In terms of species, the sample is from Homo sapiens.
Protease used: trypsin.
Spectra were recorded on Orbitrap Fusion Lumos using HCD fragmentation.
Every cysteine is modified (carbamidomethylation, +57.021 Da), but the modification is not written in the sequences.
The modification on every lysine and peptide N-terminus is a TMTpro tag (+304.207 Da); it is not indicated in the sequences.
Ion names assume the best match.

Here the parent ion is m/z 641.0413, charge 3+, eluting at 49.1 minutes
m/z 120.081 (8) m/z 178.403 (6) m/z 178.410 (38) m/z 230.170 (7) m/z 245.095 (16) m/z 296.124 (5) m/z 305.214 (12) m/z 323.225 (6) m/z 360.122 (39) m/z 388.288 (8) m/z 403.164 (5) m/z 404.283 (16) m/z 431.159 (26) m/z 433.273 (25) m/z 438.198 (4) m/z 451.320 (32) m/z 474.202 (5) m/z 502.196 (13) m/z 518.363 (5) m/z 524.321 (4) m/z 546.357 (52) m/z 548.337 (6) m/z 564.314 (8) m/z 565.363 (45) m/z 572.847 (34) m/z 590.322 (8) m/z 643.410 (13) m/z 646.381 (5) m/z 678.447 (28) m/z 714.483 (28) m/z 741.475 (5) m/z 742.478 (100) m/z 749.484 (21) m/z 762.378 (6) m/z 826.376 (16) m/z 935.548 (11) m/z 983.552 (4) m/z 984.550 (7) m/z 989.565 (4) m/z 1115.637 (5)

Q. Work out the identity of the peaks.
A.
- 451.32: y1
- 565.36: y2
- 678.45: y3
- 749.48: y4
- 935.55: y6
- 590.32: y8(2+)
- 433.27: b1
- 546.36: b2
- 643.41: b3
- 742.48: b4
- 548.34: y2-NH3
- 1115.64: y8-CH4SO
- 518.36: a2
- 714.48: a4
- 245.10: internal PM[Oxidation]
- 360.12: internal PM[Oxidation]D
- 431.16: internal PM[Oxidation]DA
- 502.20: internal PM[Oxidation]DAA
- 305.21: intact tag

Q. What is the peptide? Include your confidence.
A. QLPVPM[Oxidation]DAALNK
Conf.: 98%

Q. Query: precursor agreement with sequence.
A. The calculated m/z equals 641.0406; accordingly, the error equals +1.1 ppm.

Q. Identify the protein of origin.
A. Ubiquitin carboxyl-terminal hydrolase 5 (USP5, P45974), residues 488 to 499.

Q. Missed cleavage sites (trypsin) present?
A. Missed cleavages: none.

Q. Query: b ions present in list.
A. b1, b2, b3 and b4.